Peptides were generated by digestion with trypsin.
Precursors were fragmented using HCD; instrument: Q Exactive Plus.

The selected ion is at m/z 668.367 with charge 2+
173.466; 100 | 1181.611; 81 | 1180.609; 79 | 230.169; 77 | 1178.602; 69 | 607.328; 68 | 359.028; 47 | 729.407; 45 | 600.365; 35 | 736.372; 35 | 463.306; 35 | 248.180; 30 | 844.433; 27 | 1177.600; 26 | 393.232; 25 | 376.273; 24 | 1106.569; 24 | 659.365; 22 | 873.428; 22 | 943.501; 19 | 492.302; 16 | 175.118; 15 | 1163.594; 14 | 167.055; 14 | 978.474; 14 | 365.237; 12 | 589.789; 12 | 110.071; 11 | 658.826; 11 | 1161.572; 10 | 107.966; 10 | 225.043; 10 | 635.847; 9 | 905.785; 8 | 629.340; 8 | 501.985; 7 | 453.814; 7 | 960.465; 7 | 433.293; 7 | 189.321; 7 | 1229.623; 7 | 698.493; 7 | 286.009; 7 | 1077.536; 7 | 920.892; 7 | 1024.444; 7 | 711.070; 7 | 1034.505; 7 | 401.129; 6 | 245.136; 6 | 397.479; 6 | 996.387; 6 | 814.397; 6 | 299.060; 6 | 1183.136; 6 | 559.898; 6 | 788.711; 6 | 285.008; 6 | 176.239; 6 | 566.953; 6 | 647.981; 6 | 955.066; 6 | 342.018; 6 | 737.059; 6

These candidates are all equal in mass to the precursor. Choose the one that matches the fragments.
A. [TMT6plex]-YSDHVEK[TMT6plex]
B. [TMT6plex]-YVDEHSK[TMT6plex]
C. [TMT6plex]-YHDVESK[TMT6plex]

B

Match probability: 0.99
Marked peaks: 110.071 H immonium; 230.169 cleaved tag; 365.237 a1; 376.273 y1; 393.232 b1; 463.306 y2; 492.302 b2; 600.365 y3; 607.328 b3; 659.365 parent-18^2+; 729.407 y4; 736.372 b4; 844.433 y5; 873.428 b5; 943.501 y6; 960.465 b6